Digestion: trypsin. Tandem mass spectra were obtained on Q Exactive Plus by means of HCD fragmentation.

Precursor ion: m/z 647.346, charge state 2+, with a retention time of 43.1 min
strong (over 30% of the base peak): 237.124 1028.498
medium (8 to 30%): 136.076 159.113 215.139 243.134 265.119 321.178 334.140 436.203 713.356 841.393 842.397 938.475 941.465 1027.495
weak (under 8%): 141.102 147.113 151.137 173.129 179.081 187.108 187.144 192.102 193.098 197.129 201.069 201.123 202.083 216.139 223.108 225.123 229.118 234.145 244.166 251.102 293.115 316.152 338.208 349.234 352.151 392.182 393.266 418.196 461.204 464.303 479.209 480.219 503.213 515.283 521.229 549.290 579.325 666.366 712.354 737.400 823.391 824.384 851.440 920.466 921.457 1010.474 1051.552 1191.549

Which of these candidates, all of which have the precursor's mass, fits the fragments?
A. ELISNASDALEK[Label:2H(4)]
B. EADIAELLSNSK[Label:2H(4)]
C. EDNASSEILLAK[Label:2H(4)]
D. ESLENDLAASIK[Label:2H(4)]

A, sequence ELISNASDALEK[Label:2H(4)].

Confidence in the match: 0.99
Fragment assignments:
m/z 215.14: a2
m/z 938.48: y9
m/z 243.13: b2
m/z 737.40: y7
m/z 1051.55: y10
m/z 851.44: y8
m/z 666.37: y6
m/z 464.30: y4
m/z 225.12: b2-H2O
m/z 579.33: y5
m/z 338.21: b3-H2O
m/z 921.46: y9-NH3
m/z 151.14: y1
m/z 393.27: y3
m/z 920.47: y9-H2O